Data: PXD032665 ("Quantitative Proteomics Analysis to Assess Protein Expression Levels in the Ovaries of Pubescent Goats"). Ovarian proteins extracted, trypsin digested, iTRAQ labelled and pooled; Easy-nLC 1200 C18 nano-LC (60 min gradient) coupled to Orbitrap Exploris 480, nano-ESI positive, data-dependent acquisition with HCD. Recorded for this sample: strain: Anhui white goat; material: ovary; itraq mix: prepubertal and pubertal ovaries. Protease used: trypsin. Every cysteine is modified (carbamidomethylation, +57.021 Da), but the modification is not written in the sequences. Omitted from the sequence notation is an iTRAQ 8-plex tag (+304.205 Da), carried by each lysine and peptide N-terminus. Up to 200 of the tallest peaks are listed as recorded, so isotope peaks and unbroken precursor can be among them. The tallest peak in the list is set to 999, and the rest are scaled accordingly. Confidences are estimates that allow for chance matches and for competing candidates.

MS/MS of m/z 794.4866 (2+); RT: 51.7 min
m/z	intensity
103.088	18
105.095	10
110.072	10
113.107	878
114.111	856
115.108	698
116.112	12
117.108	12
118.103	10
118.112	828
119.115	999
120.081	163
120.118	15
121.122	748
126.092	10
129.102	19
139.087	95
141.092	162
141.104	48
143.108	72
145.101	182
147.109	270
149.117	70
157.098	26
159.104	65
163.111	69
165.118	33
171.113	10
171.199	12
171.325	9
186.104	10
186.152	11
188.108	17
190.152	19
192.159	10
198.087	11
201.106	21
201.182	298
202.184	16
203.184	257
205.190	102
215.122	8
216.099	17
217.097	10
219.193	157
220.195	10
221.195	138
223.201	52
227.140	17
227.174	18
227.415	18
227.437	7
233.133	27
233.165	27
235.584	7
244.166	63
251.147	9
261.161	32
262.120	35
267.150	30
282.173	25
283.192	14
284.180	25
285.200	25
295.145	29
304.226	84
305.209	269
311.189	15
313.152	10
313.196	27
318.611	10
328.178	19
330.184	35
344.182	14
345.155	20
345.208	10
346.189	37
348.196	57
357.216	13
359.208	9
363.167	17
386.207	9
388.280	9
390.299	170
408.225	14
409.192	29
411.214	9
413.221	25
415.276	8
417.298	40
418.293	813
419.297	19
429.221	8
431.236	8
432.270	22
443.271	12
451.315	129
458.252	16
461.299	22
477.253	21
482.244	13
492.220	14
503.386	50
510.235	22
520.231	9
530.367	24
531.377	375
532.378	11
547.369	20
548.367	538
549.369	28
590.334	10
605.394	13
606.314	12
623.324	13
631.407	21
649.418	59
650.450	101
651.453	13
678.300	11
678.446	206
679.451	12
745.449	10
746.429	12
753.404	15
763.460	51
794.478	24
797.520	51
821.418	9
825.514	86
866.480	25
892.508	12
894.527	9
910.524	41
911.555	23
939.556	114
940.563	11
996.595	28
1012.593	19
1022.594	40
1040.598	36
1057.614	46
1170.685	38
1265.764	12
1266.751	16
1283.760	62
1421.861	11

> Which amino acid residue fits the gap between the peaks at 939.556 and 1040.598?
The residue matching the gap of 101.042 is threonine (T), residue mass 101.048.

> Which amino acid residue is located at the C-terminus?
Lysine, K.

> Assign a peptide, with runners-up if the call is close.
ILFFNTPK, probability 99%

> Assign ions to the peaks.
113.107 [reporter], 114.111 [reporter], 115.108 [reporter], 116.112 [reporter], 117.108 [reporter], 118.103 [reporter], 118.112 [reporter], 119.115 [reporter], 120.118 [reporter], 121.122 [reporter], 198.087 [internal NT-H2O], 216.099 [internal NT], 233.165 [internal LF-CO], 261.161 [internal LF], 262.120 [internal FN], 267.150 [internal FF-CO], 295.145 [internal FF], 305.209 [intact tag], 345.155 [internal FNT-H2O], 363.167 [internal FNT], 390.299 [a1], 408.225 [internal LFF], 418.293 [b1], 419.297 [b1 isotope], 451.315 [y1], 503.386 [a2], 510.235 [internal FFNT], 531.377 [b2], 532.378 [b2 isotope], 548.367 [y2], 549.369 [y2 isotope], 631.407 [y3-H2O], 649.418 [y3], 650.450 [a3], 651.453 [a3 isotope], 678.446 [b3], 679.451 [b3 isotope], 745.449 [y4-H2O], 746.429 [y4-NH3], 763.460 [y4], 797.520 [a4], 825.514 [b4], 892.508 [y5-H2O], 910.524 [y5], 911.555 [a5], 939.556 [b5], 940.563 [b5 isotope], 1022.594 [b6-H2O], 1040.598 [b6], 1170.685 [y7]